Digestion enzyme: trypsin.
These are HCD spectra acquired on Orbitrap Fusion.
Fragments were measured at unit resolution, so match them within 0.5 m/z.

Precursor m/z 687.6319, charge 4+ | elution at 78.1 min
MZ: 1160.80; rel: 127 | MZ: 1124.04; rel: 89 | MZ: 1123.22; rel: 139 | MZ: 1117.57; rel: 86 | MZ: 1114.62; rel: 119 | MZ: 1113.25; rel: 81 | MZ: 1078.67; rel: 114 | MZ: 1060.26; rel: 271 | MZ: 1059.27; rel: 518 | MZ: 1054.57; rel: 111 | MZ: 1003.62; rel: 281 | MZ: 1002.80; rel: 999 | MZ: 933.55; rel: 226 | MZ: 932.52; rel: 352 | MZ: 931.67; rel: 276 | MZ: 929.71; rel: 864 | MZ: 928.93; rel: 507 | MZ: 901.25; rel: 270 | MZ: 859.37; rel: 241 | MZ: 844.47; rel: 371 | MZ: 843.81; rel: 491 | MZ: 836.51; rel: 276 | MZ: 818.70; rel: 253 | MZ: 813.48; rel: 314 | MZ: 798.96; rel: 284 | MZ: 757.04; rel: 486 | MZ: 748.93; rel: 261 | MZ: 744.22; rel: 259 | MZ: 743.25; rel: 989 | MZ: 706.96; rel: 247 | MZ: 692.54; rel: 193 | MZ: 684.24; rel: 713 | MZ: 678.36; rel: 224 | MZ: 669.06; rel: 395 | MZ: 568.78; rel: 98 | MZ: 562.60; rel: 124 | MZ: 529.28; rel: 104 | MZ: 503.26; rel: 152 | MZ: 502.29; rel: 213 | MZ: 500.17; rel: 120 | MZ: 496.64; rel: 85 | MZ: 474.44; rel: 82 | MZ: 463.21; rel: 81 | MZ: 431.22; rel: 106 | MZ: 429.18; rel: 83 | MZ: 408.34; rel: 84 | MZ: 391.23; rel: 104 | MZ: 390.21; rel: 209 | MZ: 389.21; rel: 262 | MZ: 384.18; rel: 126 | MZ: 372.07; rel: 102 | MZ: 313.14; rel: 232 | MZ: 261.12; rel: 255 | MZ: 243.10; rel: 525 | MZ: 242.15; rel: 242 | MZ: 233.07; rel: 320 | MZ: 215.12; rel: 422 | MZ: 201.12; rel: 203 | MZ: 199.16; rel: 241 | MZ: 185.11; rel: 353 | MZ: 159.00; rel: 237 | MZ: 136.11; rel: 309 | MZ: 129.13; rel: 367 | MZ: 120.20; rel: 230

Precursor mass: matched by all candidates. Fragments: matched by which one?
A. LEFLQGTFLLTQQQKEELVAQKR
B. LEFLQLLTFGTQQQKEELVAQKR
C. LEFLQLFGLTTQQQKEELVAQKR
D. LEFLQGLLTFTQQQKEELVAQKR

Option C: LEFLQLFGLTTQQQKEELVAQKR. In terms of matched b and y ions, the counts are 12 for A, 15 for B, 17 for C and 12 for D.

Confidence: almost certain
Annotation: 431.22 = y_3, 502.29 = y_4, 743.25 = y_12^2, 928.93 = y_16^2, 1002.80 = y_17^2, 669.06 = y_17^3, 1059.27 = y_18^2, 1123.22 = y_19^2, 243.10 = b_2, 215.12 = a_2, 843.81 = y_14^2 or y_7, 120.20 = Imm-F